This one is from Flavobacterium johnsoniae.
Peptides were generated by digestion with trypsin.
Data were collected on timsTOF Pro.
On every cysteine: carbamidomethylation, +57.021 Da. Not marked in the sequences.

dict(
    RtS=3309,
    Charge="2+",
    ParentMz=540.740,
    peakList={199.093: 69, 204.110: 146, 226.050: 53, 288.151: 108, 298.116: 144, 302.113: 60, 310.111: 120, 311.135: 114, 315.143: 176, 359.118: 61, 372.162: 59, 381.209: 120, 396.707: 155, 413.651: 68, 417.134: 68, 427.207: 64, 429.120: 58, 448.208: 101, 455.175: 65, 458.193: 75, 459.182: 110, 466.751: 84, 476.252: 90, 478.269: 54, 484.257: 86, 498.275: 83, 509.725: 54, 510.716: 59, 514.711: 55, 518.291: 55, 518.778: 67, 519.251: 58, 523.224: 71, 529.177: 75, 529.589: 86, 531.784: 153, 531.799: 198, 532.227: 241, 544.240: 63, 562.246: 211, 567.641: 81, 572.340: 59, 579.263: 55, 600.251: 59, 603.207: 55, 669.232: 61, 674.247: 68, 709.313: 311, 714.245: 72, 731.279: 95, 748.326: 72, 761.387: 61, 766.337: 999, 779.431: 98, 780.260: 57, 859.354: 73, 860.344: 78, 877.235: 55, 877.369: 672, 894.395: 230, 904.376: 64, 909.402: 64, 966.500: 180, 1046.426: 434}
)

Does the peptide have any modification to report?
The answer is no.

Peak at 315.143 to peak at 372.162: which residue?
Here the gap is 57.019, a match for glycine (G) with its residue mass of 57.021.

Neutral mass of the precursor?
1079.465 Da, which is the difference m/z − 1.00728 multiplied by 2.

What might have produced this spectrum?
- WQGFNDEGK (99%)

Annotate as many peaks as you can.
- y4, 448.208
- y5, 562.246
- y6, 709.313
- y7, 766.337
- y8, 894.395
- b2, 315.143
- b3, 372.162
- y5-H2O, 544.240
- y7-H2O, 748.326
- y8-NH3, 877.369
- b2-NH3, 298.116
- b6-NH3, 731.279
- prec-NH3++, 532.227
- int NDE, 359.118

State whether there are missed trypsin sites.
No, none.